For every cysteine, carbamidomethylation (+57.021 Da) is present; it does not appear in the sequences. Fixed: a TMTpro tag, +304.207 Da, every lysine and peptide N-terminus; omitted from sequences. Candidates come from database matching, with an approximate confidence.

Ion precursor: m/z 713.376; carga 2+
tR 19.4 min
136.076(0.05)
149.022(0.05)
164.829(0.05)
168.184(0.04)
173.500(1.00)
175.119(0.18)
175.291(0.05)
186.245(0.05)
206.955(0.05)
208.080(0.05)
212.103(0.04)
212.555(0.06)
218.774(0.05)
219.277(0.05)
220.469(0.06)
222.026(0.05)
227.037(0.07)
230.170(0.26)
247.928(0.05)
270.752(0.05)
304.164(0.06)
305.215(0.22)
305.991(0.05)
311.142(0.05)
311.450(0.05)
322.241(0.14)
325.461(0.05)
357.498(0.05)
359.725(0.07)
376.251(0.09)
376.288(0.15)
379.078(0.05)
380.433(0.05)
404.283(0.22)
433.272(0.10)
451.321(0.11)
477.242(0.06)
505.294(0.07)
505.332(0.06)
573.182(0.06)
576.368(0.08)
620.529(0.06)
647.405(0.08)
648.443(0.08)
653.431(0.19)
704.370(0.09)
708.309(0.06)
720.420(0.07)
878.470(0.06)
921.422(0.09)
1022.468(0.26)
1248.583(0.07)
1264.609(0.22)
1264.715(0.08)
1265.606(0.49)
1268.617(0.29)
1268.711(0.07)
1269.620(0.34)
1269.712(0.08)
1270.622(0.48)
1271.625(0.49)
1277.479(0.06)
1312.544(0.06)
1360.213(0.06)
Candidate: VTAAACAGASSR - 99%
Calculated monoisotopic mass: 1424.7367 Da
Backbone bonds with an ion: 8 of 11
Source protein: Proline rich 36 (Prr36, D3ZUH5)
Protein positions: 959-970
Taxon: Rattus norvegicus
Peak annotations:
| m/z | ion |
|---|---|
| 175.119 | y1+ |
| 305.215 | intact tag |
| 376.288 | a1+ |
| 404.283 | b1+ |
| 477.242 | y5+ |
| 505.332 | b2+ |
| 576.368 | b3+ |
| 647.405 | b4+ |
| 704.370 | precursor-H2O++ |
| 708.309 | y7+ |
| 878.470 | b6+ |
| 921.422 | y10+ |
| 1022.468 | y11+ |

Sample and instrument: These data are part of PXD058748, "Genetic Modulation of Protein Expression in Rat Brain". The analysed material came from Rattus norvegicus. Experimental condition: material: whole brain. The protease used was trypsin. Measured on Orbitrap Fusion (HCD).